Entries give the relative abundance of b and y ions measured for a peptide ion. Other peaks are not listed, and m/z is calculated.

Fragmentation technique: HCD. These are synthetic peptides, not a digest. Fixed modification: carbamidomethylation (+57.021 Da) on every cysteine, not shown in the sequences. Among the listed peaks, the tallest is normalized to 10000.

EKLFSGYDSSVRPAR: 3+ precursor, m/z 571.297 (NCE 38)
* 175.119/1899 (y1)
* 258.145/1100 (b2)
* 299.693/200 (y5++)
* 343.209/2800 (y3)
* 371.229/2100 (b3)
* 386.725/8398 (y7++)
* 444.238/500 (y8++)
* 499.310/100 (y4)
* 518.297/100 (b4)
* 525.770/600 (y9++)
* 554.281/3101 (y10++)
* 597.797/8301 (y11++)
* 671.331/10000 (y12++)
* 727.873/6401 (y13++)
* 772.442/400 (y7)
* 887.469/200 (y8)
* 1107.554/100 (y10)
* 1194.586/200 (y11)

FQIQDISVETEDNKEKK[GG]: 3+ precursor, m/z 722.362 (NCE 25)
* 261.156/1100 (y1)
* 276.134/10000 (b2)
* 380.719/200 (y5++)
* 517.277/200 (b4)
* 518.293/400 (y3)
* 553.278/400 (y8++)
* 617.799/400 (y9++)
* 632.304/200 (b5)
* 646.388/200 (y4)
* 667.333/1400 (y10++)
* 710.849/2000 (y11++)
* 745.388/100 (b6)
* 760.431/600 (y5)
* 767.391/1400 (y12++)
* 824.905/3201 (y13++)
* 832.420/200 (b7)
* 875.458/500 (y6)
* 888.934/5098 (y14++)
* 931.488/100 (b8)
* 945.476/9302 (y15++)
* 1004.501/300 (y7)
* 1009.505/200 (y16++)
* 1105.548/900 (y8)
* 1234.591/900 (y9)
* 1333.659/300 (y10)
* 1420.691/700 (y11)

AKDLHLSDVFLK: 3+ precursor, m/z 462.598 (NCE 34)
* 147.113/10000 (y1)
* 200.139/1700 (b2)
* 260.197/5400 (y2)
* 283.158/2100 (b5++)
* 315.166/1600 (b3)
* 339.700/400 (b6++)
* 407.265/3501 (y3)
* 428.250/900 (b4)
* 440.730/4600 (b8++)
* 479.771/7300 (y8++)
* 490.264/1600 (b9++)
* 506.334/2900 (y4)
* 536.313/1300 (y9++)
* 563.798/300 (b10++)
* 565.309/6099 (b5)
* 593.827/3201 (y10++)
* 621.361/1899 (y5)
* 657.874/2100 (y11++)
* 678.393/800 (b6)
* 708.393/8599 (y6)
* 821.477/6699 (y7)
* 880.452/2700 (b8)
* 958.536/1300 (y8)
* 979.521/3899 (b9)
* 1126.589/1300 (b10)

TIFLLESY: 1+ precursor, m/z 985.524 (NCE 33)
* 182.081/600 (y1)
* 215.139/5000 (b2)
* 269.113/800 (y2)
* 362.207/10000 (b3)
* 398.156/300 (y3)
* 475.292/3601 (b4)
* 511.240/200 (y4)
* 588.376/400 (b5)
* 717.418/100 (b6)

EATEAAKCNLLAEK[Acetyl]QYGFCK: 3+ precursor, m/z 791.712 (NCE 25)
* 147.113/1400 (y1)
* 201.087/1200 (b2)
* 302.135/700 (b3)
* 307.143/3201 (y2)
* 401.681/200 (y6++)
* 431.177/200 (b4)
* 454.212/1801 (y3)
* 486.734/1200 (y7++)
* 488.214/1700 (b9++)
* 502.214/500 (b5)
* 511.233/5298 (y4)
* 544.756/3799 (b10++)
* 551.255/700 (y8++)
* 573.251/1300 (b6)
* 586.774/2200 (y9++)
* 601.298/1100 (b11++)
* 636.816/200 (b12++)
* 643.316/1100 (y10++)
* 674.297/5098 (y5)
* 701.346/700 (b7)
* 786.390/1000 (b14++)
* 802.355/4099 (y6)
* 861.377/300 (b8)
* 900.942/600 (y14++)
* 931.951/500 (b16++)
* 936.461/1000 (y15++)
* 971.979/1200 (y16++)
* 972.461/4900 (y7)
* 975.420/2200 (b9)
* 1036.501/800 (y17++)
* 1087.024/1801 (y18++)
* 1088.504/3401 (b10)
* 1101.503/5400 (y8)
* 1172.541/10000 (y9)
* 1201.588/1700 (b11)
* 1272.625/1000 (b12)
* 1285.625/2500 (y10)
* 1401.668/1200 (b13)

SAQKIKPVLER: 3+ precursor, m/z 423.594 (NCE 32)
* 159.076/4500 (b2)
* 175.119/3999 (y1)
* 209.126/100 (y3++)
* 287.135/1801 (b3)
* 304.162/1700 (y2)
* 307.187/6699 (y5++)
* 371.235/1600 (y6++)
* 377.235/600 (b7++)
* 415.230/700 (b4)
* 417.246/7300 (y3)
* 427.777/200 (y7++)
* 483.311/300 (b9++)
* 491.824/1801 (y8++)
* 516.314/3501 (y4)
* 528.314/1700 (b5)
* 555.853/600 (y9++)
* 591.372/600 (y10++)
* 613.367/10000 (y5)
* 656.409/100 (b6)
* 741.462/1700 (y6)
* 854.546/1300 (y7)
* 982.641/200 (y8)

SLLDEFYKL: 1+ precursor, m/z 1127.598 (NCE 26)
* 201.123/900 (b2)
* 260.197/3201 (y2)
* 314.207/500 (b3)
* 423.260/4299 (y3)
* 429.234/1899 (b4)
* 558.277/5698 (b5)
* 570.329/5698 (y4)
* 699.371/5601 (y5)
* 705.345/10000 (b6)
* 814.398/2700 (y6)
* 868.409/8799 (b7)
* 927.482/2800 (y7)
* 996.504/3999 (b8)

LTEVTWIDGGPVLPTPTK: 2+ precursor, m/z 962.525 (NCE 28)
* 147.113/200 (y1)
* 215.139/1100 (b2)
* 344.182/2500 (b3)
* 345.213/3000 (y3)
* 443.250/1500 (b4)
* 446.261/500 (y4)
* 543.314/7202 (y5)
* 544.298/2400 (b5)
* 656.398/2200 (y6)
* 730.377/1801 (b6)
* 741.404/100 (y14++)
* 843.461/800 (b7)
* 852.519/2000 (y8)
* 909.540/1700 (y9)
* 958.488/200 (b8)
* 966.562/4800 (y10)
* 1072.531/200 (b10)
* 1081.589/10000 (y11)
* 1194.673/7402 (y12)
* 1268.652/600 (b12)
* 1380.752/3999 (y13)
* 1381.736/2200 (b13)
* 1481.800/3000 (y14)
* 1580.868/200 (y15)

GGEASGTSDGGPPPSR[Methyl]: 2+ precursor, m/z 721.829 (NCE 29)
* 115.050/900 (b2)
* 189.135/900 (y1)
* 244.093/3501 (b3)
* 276.167/200 (y2)
* 315.130/2600 (b4)
* 373.219/2300 (y3)
* 402.162/2000 (b5)
* 459.183/700 (b6)
* 470.272/2900 (y4)
* 492.741/200 (y10++)
* 560.231/1100 (b7)
* 564.768/1700 (y12++)
* 567.325/9902 (y5)
* 600.286/1700 (y13++)
* 624.346/3000 (y6)
* 647.263/200 (b8)
* 664.807/200 (y14++)
* 681.368/7100 (y7)
* 762.290/700 (b9)
* 796.395/5400 (y8)
* 819.312/200 (b10)
* 876.333/1000 (b11)
* 883.427/10000 (y9)
* 973.386/300 (b12)
* 984.474/4299 (y10)
* 1041.496/9800 (y11)
* 1070.438/200 (b13)
* 1128.528/7798 (y12)
* 1199.565/1400 (y13)